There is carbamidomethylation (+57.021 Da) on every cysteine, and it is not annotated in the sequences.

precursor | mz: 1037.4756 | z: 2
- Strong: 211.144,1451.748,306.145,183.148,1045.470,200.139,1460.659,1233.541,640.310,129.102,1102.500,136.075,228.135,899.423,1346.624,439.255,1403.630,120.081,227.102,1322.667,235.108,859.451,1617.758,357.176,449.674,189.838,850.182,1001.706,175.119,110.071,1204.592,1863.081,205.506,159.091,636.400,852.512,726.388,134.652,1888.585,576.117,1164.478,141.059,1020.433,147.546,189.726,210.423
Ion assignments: 120.081 (immonium F), 136.075 (immonium Y), 159.091 (immonium W), 175.119 (y1+), 200.139 (a2+), 228.135 (b2+), 357.176 (b3+), 1045.470 (y8+), 1102.500 (y9+), 1233.541 (y10+), 1346.624 (b13+), 1403.630 (y12+), 1460.659 (b14+)
Match: NIEAWGGLMGPGYNYFER - 0.50 or NLEAWGGLMGPGYNYFER - 0.50
Mass alone cannot separate the I and L versions.
Precursor neutral mass: 2072.937 Da

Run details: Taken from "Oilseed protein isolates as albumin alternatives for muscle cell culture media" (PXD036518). Sample details: organism: Brassica napus; material: rapeseed protein isolate; extract: alkaline extraction, acid precipitation, soluble at pH 7.2, ultrafiltration 3 kDa. The enzyme used for digestion was trypsin. Spectra were recorded on Orbitrap Exploris 480 using HCD fragmentation.